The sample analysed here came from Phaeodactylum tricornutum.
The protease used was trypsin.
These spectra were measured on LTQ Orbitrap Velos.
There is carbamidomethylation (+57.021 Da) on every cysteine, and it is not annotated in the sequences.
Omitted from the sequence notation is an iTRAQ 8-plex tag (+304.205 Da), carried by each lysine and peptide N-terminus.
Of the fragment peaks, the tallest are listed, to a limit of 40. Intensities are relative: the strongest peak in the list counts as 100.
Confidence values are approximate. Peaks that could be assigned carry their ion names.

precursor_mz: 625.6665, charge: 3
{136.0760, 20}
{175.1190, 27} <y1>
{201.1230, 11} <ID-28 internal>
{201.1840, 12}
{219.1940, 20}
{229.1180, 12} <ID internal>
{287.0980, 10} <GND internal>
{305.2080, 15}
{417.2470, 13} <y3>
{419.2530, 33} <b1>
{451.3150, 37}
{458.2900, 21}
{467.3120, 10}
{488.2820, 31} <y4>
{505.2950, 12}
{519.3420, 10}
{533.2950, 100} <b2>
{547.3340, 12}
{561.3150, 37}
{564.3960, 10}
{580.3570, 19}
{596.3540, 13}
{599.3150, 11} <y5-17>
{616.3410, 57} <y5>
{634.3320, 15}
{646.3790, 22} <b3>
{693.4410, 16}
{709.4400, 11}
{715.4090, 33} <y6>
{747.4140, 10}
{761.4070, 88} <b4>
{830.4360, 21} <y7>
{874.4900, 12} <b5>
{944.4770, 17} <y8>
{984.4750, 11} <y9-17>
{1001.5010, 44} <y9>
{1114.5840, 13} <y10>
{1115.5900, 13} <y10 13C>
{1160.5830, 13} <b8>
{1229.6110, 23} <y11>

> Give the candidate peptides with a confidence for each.
NNIDLGNDVQALQ[Deamidated]R
Reliability: 0.98